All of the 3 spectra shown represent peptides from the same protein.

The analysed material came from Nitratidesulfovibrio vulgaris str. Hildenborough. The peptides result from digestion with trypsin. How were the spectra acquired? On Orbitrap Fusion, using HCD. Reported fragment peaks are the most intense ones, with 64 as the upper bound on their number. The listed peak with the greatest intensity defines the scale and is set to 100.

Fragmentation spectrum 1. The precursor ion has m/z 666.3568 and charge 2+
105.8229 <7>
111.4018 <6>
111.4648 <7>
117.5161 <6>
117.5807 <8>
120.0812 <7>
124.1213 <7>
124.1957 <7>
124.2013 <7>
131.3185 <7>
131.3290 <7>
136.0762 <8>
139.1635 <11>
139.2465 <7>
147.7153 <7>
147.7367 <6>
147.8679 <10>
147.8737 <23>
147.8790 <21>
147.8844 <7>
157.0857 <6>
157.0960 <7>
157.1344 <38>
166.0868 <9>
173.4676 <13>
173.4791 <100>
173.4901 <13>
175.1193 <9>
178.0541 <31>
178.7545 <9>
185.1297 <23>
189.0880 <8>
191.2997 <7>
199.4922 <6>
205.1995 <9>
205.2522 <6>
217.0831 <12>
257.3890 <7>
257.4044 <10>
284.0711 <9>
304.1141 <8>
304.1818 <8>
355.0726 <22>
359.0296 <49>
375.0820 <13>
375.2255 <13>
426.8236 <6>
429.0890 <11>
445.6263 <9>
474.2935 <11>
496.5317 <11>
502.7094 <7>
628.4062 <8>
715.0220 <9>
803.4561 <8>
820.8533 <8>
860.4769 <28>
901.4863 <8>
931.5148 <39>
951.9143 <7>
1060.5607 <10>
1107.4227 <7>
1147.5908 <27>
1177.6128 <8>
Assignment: LASEAGSEIVIDK
ID confidence: 99%
Peak labels:
105.8229 <7> "?"
111.4018 <6> "?"
111.4648 <7> "?"
117.5161 <6> "?"
117.5807 <8> "?"
120.0812 <7> "?"
124.1213 <7> "?"
124.1957 <7> "?"
124.2013 <7> "?"
131.3185 <7> "?"
131.3290 <7> "?"
136.0762 <8> "?"
139.1635 <11> "?"
139.2465 <7> "?"
147.7153 <7> "?"
147.7367 <6> "?"
147.8679 <10> "?"
147.8737 <23> "?"
147.8790 <21> "?"
147.8844 <7> "?"
157.0857 <6> "?"
157.0960 <7> "?"
157.1344 <38> "a(2)+"
166.0868 <9> "?"
173.4676 <13> "?"
173.4791 <100> "?"
173.4901 <13> "?"
175.1193 <9> "?"
178.0541 <31> "?"
178.7545 <9> "?"
185.1297 <23> "b(2)+"
189.0880 <8> "?"
191.2997 <7> "?"
199.4922 <6> "?"
205.1995 <9> "?"
205.2522 <6> "?"
217.0831 <12> "?"
257.3890 <7> "?"
257.4044 <10> "?"
284.0711 <9> "?"
304.1141 <8> "?"
304.1818 <8> "?"
355.0726 <22> "?"
359.0296 <49> "?"
375.0820 <13> "?"
375.2255 <13> "y(3)+"
426.8236 <6> "?"
429.0890 <11> "?"
445.6263 <9> "?"
474.2935 <11> "y(4)+"
496.5317 <11> "?"
502.7094 <7> "?"
628.4062 <8> "?"
715.0220 <9> "?"
803.4561 <8> "y(7)+"
820.8533 <8> "?"
860.4769 <28> "y(8)+"
901.4863 <8> "?"
931.5148 <39> "y(9)+"
951.9143 <7> "?"
1060.5607 <10> "y(10)+"
1107.4227 <7> "?"
1147.5908 <27> "y(11)+"
1177.6128 <8> "?"

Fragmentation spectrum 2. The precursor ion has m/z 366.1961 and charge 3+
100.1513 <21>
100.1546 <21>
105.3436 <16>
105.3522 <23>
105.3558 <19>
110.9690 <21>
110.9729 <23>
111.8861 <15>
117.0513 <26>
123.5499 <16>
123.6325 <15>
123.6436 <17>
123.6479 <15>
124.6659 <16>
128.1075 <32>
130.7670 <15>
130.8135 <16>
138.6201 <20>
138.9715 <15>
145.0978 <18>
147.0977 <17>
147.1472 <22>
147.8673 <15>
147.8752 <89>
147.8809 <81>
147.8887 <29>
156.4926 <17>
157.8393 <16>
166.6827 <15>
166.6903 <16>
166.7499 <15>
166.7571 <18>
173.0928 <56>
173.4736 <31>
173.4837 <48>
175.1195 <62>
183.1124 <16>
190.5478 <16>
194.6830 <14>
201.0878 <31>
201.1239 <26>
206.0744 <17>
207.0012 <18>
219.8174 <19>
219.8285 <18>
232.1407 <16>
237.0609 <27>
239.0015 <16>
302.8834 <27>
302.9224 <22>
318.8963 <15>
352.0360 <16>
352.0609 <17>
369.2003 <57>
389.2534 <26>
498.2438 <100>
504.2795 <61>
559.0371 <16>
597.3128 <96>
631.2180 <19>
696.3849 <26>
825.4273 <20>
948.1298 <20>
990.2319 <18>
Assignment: VTAEVVEHGR
ID confidence: 99%
Peak labels:
100.1513 <21> "?"
100.1546 <21> "?"
105.3436 <16> "?"
105.3522 <23> "?"
105.3558 <19> "?"
110.9690 <21> "?"
110.9729 <23> "?"
111.8861 <15> "?"
117.0513 <26> "?"
123.5499 <16> "?"
123.6325 <15> "?"
123.6436 <17> "?"
123.6479 <15> "?"
124.6659 <16> "?"
128.1075 <32> "?"
130.7670 <15> "?"
130.8135 <16> "?"
138.6201 <20> "?"
138.9715 <15> "?"
145.0978 <18> "?"
147.0977 <17> "?"
147.1472 <22> "?"
147.8673 <15> "?"
147.8752 <89> "?"
147.8809 <81> "?"
147.8887 <29> "?"
156.4926 <17> "?"
157.8393 <16> "?"
166.6827 <15> "?"
166.6903 <16> "?"
166.7499 <15> "?"
166.7571 <18> "?"
173.0928 <56> "?"
173.4736 <31> "?"
173.4837 <48> "?"
175.1195 <62> "y(1)+"
183.1124 <16> "b(2)-H2O+"
190.5478 <16> "?"
194.6830 <14> "?"
201.0878 <31> "?"
201.1239 <26> "b(2)+"
206.0744 <17> "?"
207.0012 <18> "?"
219.8174 <19> "?"
219.8285 <18> "?"
232.1407 <16> "y(2)+"
237.0609 <27> "?"
239.0015 <16> "?"
302.8834 <27> "?"
302.9224 <22> "?"
318.8963 <15> "?"
352.0360 <16> "?"
352.0609 <17> "?"
369.2003 <57> "y(3)+"
389.2534 <26> "?"
498.2438 <100> "y(4)+"
504.2795 <61> "?"
559.0371 <16> "?"
597.3128 <96> "y(5)+"
631.2180 <19> "?"
696.3849 <26> "y(6)+"
825.4273 <20> "y(7)+"
948.1298 <20> "?"
990.2319 <18> "?"

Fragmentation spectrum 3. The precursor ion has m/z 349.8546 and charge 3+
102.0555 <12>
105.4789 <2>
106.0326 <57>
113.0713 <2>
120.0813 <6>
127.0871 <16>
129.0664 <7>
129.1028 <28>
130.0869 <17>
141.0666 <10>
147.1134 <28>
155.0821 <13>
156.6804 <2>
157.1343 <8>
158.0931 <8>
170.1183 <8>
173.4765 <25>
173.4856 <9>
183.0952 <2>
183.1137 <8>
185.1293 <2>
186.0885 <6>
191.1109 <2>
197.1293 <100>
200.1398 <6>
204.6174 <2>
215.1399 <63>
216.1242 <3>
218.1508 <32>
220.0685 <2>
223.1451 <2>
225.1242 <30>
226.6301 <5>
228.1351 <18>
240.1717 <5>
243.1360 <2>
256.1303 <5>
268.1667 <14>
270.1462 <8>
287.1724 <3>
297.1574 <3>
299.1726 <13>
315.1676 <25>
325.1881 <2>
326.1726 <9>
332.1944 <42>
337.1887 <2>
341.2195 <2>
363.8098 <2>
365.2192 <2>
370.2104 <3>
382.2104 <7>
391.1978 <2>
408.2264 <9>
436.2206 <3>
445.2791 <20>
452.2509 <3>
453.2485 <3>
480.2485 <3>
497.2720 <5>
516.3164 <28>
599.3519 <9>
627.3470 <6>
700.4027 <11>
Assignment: VGAPYVENAK
ID confidence: 95%
Peak labels:
102.0555 <12> "imm. E"
105.4789 <2> "?"
106.0326 <57> "?"
113.0713 <2> "?"
120.0813 <6> "?"
127.0871 <16> "?"
129.0664 <7> "?"
129.1028 <28> "a(2)+"
130.0869 <17> "y(1)-NH3+"
141.0666 <10> "?"
147.1134 <28> "y(1)+"
155.0821 <13> "?"
156.6804 <2> "?"
157.1343 <8> "?"
158.0931 <8> "?"
170.1183 <8> "?"
173.4765 <25> "?"
173.4856 <9> "?"
183.0952 <2> "?"
183.1137 <8> "?"
185.1293 <2> "?"
186.0885 <6> "?"
191.1109 <2> "?"
197.1293 <100> "?"
200.1398 <6> "a(3)+"
204.6174 <2> "?"
215.1399 <63> "?"
216.1242 <3> "?"
218.1508 <32> "y(2)+"
220.0685 <2> "?"
223.1451 <2> "?"
225.1242 <30> "?"
226.6301 <5> "?"
228.1351 <18> "b(3)+"
240.1717 <5> "?"
243.1360 <2> "?"
256.1303 <5> "?"
268.1667 <14> "?"
270.1462 <8> "?"
287.1724 <3> "?"
297.1574 <3> "?"
299.1726 <13> "?"
315.1676 <25> "y(3)-NH3+"
325.1881 <2> "b(4)+"
326.1726 <9> "?"
332.1944 <42> "y(3)+"
337.1887 <2> "?"
341.2195 <2> "?"
363.8098 <2> "?"
365.2192 <2> "?"
370.2104 <3> "?"
382.2104 <7> "?"
391.1978 <2> "?"
408.2264 <9> "?"
436.2206 <3> "?"
445.2791 <20> "?"
452.2509 <3> "?"
453.2485 <3> "?"
480.2485 <3> "?"
497.2720 <5> "?"
516.3164 <28> "?"
599.3519 <9> "?"
627.3470 <6> "?"
700.4027 <11> "?"

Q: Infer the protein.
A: Large ribosomal subunit protein bL21 (rplU, Q72DK2).

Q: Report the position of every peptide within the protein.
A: LASEAGSEIVIDK (25-37), VGAPYVENAK (48-57), VTAEVVEHGR (58-67).

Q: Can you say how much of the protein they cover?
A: 33 out of 102 residues (32%).